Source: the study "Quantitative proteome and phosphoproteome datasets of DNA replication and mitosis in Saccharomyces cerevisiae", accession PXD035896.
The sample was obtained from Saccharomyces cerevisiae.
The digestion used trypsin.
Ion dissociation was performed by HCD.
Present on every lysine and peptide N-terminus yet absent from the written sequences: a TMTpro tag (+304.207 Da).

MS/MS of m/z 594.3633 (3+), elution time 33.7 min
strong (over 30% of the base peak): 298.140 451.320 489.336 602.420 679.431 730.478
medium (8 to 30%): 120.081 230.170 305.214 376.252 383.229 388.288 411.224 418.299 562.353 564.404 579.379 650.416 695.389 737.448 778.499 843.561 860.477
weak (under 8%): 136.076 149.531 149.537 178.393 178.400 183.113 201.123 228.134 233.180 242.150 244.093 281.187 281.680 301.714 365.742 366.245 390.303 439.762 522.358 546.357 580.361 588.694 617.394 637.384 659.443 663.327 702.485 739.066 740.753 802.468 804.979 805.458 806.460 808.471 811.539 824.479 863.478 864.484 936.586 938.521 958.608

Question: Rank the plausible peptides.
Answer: LALQLNSSAQK [very high]

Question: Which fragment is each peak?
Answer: 228.13 = int. LN, 242.15 = int. LQ, 281.68 = y2-NH3 2+, 305.21 = tag ion, 390.30 = a1, 418.30 = b1, 451.32 = y1, 489.34 = b2, 562.35 = y2-NH3, 579.38 = y2, 588.69 = prec-NH3 3+, 602.42 = b3, 650.42 = y3, 702.49 = a4, 730.48 = b4, 737.45 = y4, 824.48 = y5, 843.56 = b5, 938.52 = y6

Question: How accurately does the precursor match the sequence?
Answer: The error is -1.3 ppm, given a calculated m/z of 594.3641.

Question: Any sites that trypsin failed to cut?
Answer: None.

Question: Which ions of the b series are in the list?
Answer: b1, b2, b3, b4 and b5.

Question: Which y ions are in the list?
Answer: y1, y2, y3, y4, y5 and y6.